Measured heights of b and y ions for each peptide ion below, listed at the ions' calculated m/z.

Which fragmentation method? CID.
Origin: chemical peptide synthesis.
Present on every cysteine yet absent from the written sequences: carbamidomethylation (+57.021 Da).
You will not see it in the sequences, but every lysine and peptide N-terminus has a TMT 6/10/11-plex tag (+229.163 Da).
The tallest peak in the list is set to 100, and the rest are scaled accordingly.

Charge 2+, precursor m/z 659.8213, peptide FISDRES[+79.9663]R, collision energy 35
342.117	5 <y2>
371.648	2 <y5++>
377.239	9 <b1>
415.164	1 <y6++>
424.745	1 <b5++>
471.160	5 <y3>
489.266	14 <b6++>
490.323	6 <b2>
572.766	8 <b7++>
577.355	4 <b3>
627.261	100 <y4>
692.382	26 <b4>
829.320	4 <y6>
848.483	4 <b5>
942.404	5 <y7>
977.525	9 <b6>
1144.524	4 <b7>

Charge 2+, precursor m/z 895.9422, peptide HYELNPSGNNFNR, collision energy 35
367.229	26 <b1>
436.230	2 <y3>
453.215	2 <y8++>
492.261	2 <b6++>
530.292	17 <b2>
550.273	5 <y4>
564.288	3 <b8++>
621.309	3 <b9++>
631.300	10 <y11++>
659.335	67 <b3>
664.316	3 <y5>
678.331	9 <b10++>
712.831	3 <y12++>
721.338	12 <y6>
751.865	3 <b11++>
772.419	36 <b4>
808.370	14 <y7>
886.462	100 <b5>
905.422	64 <y8>
983.515	3 <b6>
1019.465	41 <y9>
1070.547	5 <b7>
1127.568	2 <b8>
1132.549	50 <y10>
1241.611	7 <b9>
1261.592	36 <y11>
1355.654	3 <b10>
1424.655	48 <y12>
1502.723	3 <b11>
1616.766	14 <b12>

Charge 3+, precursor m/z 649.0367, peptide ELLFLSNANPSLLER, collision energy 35
304.162	10 <y2>
357.711	29 <y6++>
359.213	3 <b1>
414.732	8 <y7++>
417.246	16 <y3>
450.251	3 <y8++>
472.297	5 <b2>
507.272	6 <y9++>
530.330	14 <y4>
550.788	18 <y10++>
585.381	24 <b3>
607.330	35 <y11++>
617.362	24 <y5>
680.865	6 <y12++>
714.414	100 <y6>
732.449	38 <b4>
737.407	4 <y13++>
793.949	4 <y14++>
828.457	60 <y7>
845.533	30 <b5>
899.495	14 <y8>
932.565	12 <b6>
1013.537	6 <y9>
1046.608	5 <b7>
1100.569	4 <y10>
1117.646	8 <b8>
1231.688	9 <b9>